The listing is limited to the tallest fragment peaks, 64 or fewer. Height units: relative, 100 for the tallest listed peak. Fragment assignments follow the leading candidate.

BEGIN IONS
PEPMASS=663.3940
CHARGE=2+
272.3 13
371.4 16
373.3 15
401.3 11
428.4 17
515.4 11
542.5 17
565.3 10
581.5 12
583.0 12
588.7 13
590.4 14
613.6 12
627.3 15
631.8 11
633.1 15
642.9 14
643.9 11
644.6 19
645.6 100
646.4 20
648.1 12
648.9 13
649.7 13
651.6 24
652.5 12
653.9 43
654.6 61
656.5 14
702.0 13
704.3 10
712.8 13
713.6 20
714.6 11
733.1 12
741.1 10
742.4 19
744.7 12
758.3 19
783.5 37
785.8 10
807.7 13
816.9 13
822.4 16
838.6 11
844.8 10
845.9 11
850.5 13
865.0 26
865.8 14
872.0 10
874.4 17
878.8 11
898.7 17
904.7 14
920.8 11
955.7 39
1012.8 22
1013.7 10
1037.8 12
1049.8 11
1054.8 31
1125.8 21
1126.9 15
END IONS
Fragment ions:
272.3 → y2
371.4 → y3
428.4 → y4
515.4 → a5
654.6 → precursor-H2O++
656.5 → b6
783.5 → y7
898.7 → b8
955.7 → b9
1054.8 → b10
1125.8 → y10
1126.9 → y10 isotope
ID: SLQTLLELGVPR
Estimated probability: 95%
Other contenders: none
Modified residues: none | Molecular formula: C59H104N16O18 | Monoisotopic mass: 1324.7715 Da | Share of listed intensity explained: 26% | Cleavages seen: 6 of 11 | Measured neutral mass: 1324.773 Da | Residues the ladder does not order: S1-L2, Q3-L5, E7-L8, P11-R12

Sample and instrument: Species of origin: Selaginella moellendorffii. Proteins were subjected to digestion with trypsin. The instrument used was Orbitrap Fusion Lumos. Fragment m/z values are accurate only to about 0.5.